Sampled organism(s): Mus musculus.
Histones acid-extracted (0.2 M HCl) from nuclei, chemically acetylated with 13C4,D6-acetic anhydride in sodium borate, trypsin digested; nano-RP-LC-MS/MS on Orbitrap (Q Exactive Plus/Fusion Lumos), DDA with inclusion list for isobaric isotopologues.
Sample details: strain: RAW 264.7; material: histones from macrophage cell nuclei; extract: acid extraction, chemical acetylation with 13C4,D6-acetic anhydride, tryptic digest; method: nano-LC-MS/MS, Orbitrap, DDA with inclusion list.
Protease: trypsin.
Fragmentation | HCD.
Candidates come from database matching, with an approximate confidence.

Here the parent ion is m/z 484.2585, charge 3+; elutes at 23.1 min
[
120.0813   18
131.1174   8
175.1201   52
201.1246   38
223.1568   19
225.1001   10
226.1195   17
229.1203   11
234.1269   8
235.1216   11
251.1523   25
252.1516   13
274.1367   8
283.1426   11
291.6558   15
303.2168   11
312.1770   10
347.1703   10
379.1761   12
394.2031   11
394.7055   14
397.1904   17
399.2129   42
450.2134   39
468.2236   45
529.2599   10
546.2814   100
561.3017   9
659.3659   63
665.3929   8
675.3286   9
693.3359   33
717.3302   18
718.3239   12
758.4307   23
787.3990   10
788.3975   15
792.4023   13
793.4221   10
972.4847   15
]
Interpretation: ASHTAPQVLFSHR (prob. 99%)
Calculated mass: 1449.7477 Da
Explained intensity: 67%
Backbone bonds with an ion: 9 of 12
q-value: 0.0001
Protein match: Actin-related protein 2/3 complex subunit 2 (Arpc2, Q9CVB6)
Location: 191-203
Protein's organism: Mus musculus
Fragment assignments:
[
120.0813   18 (imm(F))
131.1174   8 (?)
175.1201   52 (y1+)
201.1246   38 (?)
223.1568   19 (?)
225.1001   10 (internal SH)
226.1195   17 (internal PQ)
229.1203   11 (?)
234.1269   8 (?)
235.1216   11 (?)
251.1523   25 (?)
252.1516   13 (?)
274.1367   8 (b6-H2O++)
283.1426   11 (b6++)
291.6558   15 (?)
303.2168   11 (?)
312.1770   10 (y2+)
347.1703   10 (b7++)
379.1761   12 (b4-H2O+)
394.2031   11 (?)
394.7055   14 (?)
397.1904   17 (b4+)
399.2129   42 (y3+)
450.2134   39 (b5-H2O+)
468.2236   45 (b5+)
529.2599   10 (y4-NH3+)
546.2814   100 (y4+)
561.3017   9 (b11-H2O++)
659.3659   63 (y5+)
665.3929   8 (?)
675.3286   9 (b7-H2O+)
693.3359   33 (b7+)
717.3302   18 (?)
718.3239   12 (?)
758.4307   23 (y6+)
787.3990   10 (?)
788.3975   15 (?)
792.4023   13 (b8+)
793.4221   10 (?)
972.4847   15 (?)
]